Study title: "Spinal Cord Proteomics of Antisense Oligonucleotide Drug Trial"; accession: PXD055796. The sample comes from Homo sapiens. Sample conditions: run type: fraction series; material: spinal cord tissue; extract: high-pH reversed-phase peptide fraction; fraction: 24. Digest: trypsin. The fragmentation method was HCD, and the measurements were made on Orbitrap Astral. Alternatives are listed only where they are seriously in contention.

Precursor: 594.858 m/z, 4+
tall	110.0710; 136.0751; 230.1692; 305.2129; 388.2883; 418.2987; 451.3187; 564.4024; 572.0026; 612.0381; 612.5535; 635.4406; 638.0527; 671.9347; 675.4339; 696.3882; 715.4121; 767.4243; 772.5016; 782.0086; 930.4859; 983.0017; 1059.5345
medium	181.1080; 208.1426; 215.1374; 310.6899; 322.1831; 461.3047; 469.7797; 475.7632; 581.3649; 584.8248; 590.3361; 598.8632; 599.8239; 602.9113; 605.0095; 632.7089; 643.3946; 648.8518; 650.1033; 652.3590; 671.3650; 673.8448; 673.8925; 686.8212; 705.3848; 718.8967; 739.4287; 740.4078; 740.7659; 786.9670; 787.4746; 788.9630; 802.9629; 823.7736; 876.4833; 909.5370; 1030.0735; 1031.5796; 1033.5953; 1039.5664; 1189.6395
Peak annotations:
451.3187,y_1
564.4024,y_2
635.4406,y_3
772.5016,y_4
602.9113,y_5++
418.2987,b_1
581.3649,b_2
696.3882,b_3
767.4243,b_4
930.4859,b_5
1059.5345,b_6
802.9629,b_8++
605.0095,b_10+++
739.4287,a_4
675.4339,ELK[TMTpro] internal
110.0710,imm(H)
136.0751,imm(Y)
305.2129,cleaved tag
Peptide: [TMTpro]-LYDAYELK[TMTpro]HALK[TMTpro]
Match probability: 99%
Modified residues: a TMTpro tag on the N-terminus, a TMTpro tag on K8 and a TMTpro tag on K12
Calculated mass: 2375.4035 Da
Share of listed intensity explained: 48%
Backbone bonds with an ion: 11 of 11
Protein: Annexin A5 (ANXA5, P08758)
Protein positions: 90-101
Protein's organism: Homo sapiens